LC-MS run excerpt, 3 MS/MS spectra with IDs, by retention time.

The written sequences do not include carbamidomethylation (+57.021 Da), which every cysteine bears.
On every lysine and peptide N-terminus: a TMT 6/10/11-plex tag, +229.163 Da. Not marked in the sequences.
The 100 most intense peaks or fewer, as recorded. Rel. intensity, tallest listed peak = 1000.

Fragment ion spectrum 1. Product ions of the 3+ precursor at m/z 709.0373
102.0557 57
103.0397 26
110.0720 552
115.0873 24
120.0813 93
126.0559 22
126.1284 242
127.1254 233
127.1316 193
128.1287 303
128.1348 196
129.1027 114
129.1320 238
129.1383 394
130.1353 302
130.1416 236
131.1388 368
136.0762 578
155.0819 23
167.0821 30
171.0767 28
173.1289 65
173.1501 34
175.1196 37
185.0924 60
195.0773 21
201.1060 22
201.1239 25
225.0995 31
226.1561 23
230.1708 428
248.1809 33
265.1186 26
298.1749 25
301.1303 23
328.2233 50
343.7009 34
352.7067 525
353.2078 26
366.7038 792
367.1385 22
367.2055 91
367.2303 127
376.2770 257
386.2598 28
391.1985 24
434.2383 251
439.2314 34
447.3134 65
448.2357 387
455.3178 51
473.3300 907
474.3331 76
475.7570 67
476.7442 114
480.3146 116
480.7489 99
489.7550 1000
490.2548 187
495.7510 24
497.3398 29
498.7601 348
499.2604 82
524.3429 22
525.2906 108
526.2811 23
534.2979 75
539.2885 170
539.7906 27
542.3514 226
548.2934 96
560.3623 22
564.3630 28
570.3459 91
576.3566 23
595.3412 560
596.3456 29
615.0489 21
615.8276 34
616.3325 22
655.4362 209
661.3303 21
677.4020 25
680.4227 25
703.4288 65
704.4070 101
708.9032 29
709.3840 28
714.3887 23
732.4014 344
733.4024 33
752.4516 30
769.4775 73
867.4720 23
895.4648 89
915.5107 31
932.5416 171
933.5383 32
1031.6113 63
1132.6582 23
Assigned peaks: y1+ +K = 376.2770, y2+ +P = 473.3300, y8++ = 615.8276, b1+ +H = 367.2303, b2+ +L = 480.3146, b3+ +D = 595.3412, b3++ = 298.1749, b4+ +H = 732.4014, b4++ = 366.7038, b5+ +Y = 895.4648, b5++ = 448.2357, b6++ +T = 498.7601, b7++ +V = 548.2934, y2-H2O+ = 455.3178, y3-H3PO4+ = 542.3514, y4-H3PO4+ = 655.4362, y4-H3PO4++ = 328.2233, y5-H3PO4+ = 769.4775, y6-H3PO4+ = 932.5416, y7-H3PO4+ = 1031.6113, y8-H3PO4+ = 1132.6582, b4-H2O+ = 714.3887, b5-H2O++ = 439.2314, b6-H2O++ = 489.7550, b7-H2O++ = 539.2885, a4+ = 704.4070, a5+ = 867.4720, internal TV-CO = 173.1289, internal TV = 201.1239, internal YT = 265.1186, internal HY = 301.1303, internal YNL = 391.1985, immonium H = 110.0720, immonium Y = 136.0762, cleaved tag = 230.1708, tag reporter = 126.1284, tag reporter = 127.1254, tag reporter = 127.1316, tag reporter = 128.1287, tag reporter = 128.1348, tag reporter = 129.1320, tag reporter = 129.1383, tag reporter = 130.1353, tag reporter = 130.1416, tag reporter = 131.1388, b4++ M+1 = 367.2055, y2+ M+1 = 474.3331, b6-H2O++ M+1 = 490.2548, b6++ M+1 = 499.2604, b7-H2O++ M+1 = 539.7906, b3+ M+1 = 596.3456, y8++ M+1 = 616.3325, b4+ M+1 = 733.4024, y6-H3PO4+ M+1 = 933.5383
Interpretation: HLDHYTVYNLS(ph)PK [almost certain]

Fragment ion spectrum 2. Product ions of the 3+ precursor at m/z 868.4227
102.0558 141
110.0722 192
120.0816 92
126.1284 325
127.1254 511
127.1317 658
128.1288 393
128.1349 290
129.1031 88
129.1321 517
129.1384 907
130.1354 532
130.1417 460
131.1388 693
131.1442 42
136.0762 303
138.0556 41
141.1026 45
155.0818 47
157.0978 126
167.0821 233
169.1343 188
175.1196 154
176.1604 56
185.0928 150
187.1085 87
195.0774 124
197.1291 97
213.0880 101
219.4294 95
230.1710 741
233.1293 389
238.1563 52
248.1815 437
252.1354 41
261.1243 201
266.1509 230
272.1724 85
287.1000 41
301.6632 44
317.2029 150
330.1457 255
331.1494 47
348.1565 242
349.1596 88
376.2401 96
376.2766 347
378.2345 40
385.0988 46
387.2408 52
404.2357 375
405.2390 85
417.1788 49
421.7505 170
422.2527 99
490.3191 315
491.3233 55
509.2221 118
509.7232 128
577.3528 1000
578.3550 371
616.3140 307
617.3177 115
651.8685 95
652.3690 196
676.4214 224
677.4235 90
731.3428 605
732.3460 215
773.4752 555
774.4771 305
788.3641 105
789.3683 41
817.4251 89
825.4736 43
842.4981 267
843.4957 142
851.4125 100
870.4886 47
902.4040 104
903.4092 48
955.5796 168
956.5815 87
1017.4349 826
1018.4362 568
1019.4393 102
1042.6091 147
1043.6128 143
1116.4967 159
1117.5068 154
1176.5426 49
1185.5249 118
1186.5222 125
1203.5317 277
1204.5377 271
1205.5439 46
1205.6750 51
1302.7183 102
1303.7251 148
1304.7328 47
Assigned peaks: y1+ +K = 376.2766, y2+ +N = 490.3191, y3+ +S = 577.3528, y4+ +V = 676.4214, y5+ +P = 773.4752, y5++ = 387.2408, y13++ = 851.4125, b1+ +S = 317.2029, b2+ +S = 404.2357, b4+ +PD = 616.3140, b5+ +D = 731.3428, b6+ +G = 788.3641, b7+ +N = 902.4040, b8+ +D = 1017.4349, b9+ +V = 1116.4967, b10+ +S = 1203.5317, y5-H2O++ = 378.2345, y6-H3PO4+ = 842.4981, y6-H3PO4++ = 421.7505, y7-H3PO4+ = 955.5796, y8-H3PO4+ = 1042.6091, y9-H3PO4+ = 1205.6750, y10-H3PO4+ = 1302.7183, y10-H3PO4++ = 651.8685, b10-H2O+ = 1185.5249, a2+ = 376.2401, internal SP-CO = 157.0978, internal SP-H2O = 167.0821, internal PV-CO = 169.1343, internal SP = 185.0928, internal VS = 187.1085, internal PV = 197.1291, internal PD = 213.0880, internal PY-CO = 233.1293, internal PY = 261.1243, internal DGN = 287.1000, internal SPY-H2O = 330.1457, internal SPY = 348.1565, immonium Y = 136.0762, cleaved tag = 230.1710, tag reporter = 126.1284, tag reporter = 127.1254, tag reporter = 127.1317, tag reporter = 128.1288, tag reporter = 128.1349, tag reporter = 129.1321, tag reporter = 129.1384, tag reporter = 130.1354, tag reporter = 130.1417, tag reporter = 131.1388, tag reporter = 131.1442, internal SPY-H2O M+1 = 331.1494, internal SPY M+1 = 349.1596, b2+ M+1 = 405.2390, y6-H3PO4++ M+1 = 422.2527, y2+ M+1 = 491.3233, y3+ M+1 = 578.3550, b4+ M+1 = 617.3177, y4+ M+1 = 677.4235, b5+ M+1 = 732.3460, y5+ M+1 = 774.4771, b6+ M+1 = 789.3683, y6-H3PO4+ M+1 = 843.4957, b7+ M+1 = 903.4092, y7-H3PO4+ M+1 = 956.5815, b8+ M+1 = 1018.4362, b8+ M+2 = 1019.4393, y8-H3PO4+ M+1 = 1043.6128, b9+ M+1 = 1117.5068, b10-H2O+ M+1 = 1186.5222, b10+ M+1 = 1204.5377, b10+ M+2 = 1205.5439, y10-H3PO4+ M+1 = 1303.7251, y10-H3PO4+ M+2 = 1304.7328
Interpretation: SSPDDGNDVSPYSLS(ph)PVSNK [almost certain]

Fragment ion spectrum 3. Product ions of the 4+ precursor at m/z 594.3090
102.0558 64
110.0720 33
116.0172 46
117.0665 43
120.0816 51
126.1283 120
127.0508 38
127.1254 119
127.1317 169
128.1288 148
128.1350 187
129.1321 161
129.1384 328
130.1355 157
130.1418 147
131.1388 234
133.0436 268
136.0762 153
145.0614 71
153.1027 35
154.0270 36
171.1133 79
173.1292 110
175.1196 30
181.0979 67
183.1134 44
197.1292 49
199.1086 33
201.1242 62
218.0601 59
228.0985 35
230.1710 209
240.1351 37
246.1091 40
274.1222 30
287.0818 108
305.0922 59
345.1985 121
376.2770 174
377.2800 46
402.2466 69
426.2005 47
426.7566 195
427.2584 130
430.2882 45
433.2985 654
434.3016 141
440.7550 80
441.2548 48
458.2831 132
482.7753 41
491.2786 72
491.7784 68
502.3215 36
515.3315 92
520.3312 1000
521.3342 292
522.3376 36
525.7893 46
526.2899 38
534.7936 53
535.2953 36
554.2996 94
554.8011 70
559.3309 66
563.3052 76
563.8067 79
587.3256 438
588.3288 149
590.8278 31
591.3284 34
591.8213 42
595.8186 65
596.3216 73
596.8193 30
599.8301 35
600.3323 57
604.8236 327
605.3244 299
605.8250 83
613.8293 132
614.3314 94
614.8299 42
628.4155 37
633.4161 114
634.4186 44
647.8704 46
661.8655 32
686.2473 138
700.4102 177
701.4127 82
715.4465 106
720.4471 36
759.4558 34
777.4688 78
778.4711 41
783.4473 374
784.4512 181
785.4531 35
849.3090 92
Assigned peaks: y1+ +K = 376.2770, y2+ +G = 433.2985, y3+ +S = 520.3312, y4+ +L = 633.4161, y5+ +S = 720.4471, y6+ +G = 777.4688, b1+ +D = 345.1985, b2+ +L = 458.2831, b3+ +E = 587.3256, b4+ +L = 700.4102, y3-H2O+ = 502.3215, y6-H2O+ = 759.4558, y10-NH3++ = 596.3216, b5-H3PO4+ = 783.4473, a2+ = 430.2882, a3+ = 559.3309, internal SG-CO = 117.0665, internal SG-H2O = 127.0508, internal SG = 145.0614, internal PT-CO = 171.1133, internal SL-CO = 173.1292, internal PT-H2O = 181.0979, internal SL-H2O = 183.1134, internal PT = 199.1086, internal SL = 201.1242, internal CG = 218.0601, internal TSG-H2O = 228.0985, internal TSG = 246.1091, internal LC = 274.1222, internal CGS-H2O = 287.0818, internal CGS = 305.0922, immonium E = 102.0558, immonium C(cam) = 133.0436, cleaved tag = 230.1710, tag reporter = 126.1283, tag reporter = 127.1254, tag reporter = 127.1317, tag reporter = 128.1288, tag reporter = 128.1350, tag reporter = 129.1321, tag reporter = 129.1384, tag reporter = 130.1355, tag reporter = 130.1418, tag reporter = 131.1388, y1+ M+1 = 377.2800, y2+ M+1 = 434.3016, y3+ M+1 = 521.3342, y3+ M+2 = 522.3376, b3+ M+1 = 588.3288, y10-NH3++ M+1 = 596.8193, y4+ M+1 = 634.4186, b4+ M+1 = 701.4127, y6+ M+1 = 778.4711, b5-H3PO4+ M+1 = 784.4512, b5-H3PO4+ M+2 = 785.4531
Interpretation: DLELT(ph)PTSGTLCGSLSGK [almost certain]

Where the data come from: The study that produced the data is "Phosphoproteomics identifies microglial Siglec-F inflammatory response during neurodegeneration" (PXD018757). Biological source: Mus musculus. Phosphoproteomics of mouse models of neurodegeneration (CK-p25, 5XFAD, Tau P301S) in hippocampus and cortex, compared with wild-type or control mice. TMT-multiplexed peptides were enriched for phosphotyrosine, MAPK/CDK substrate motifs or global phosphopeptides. Conditions of this sample: method: TMT labelled, phosphopeptide enrichment, LC-MS/MS. Digestion: trypsin. The fragments were produced by HCD.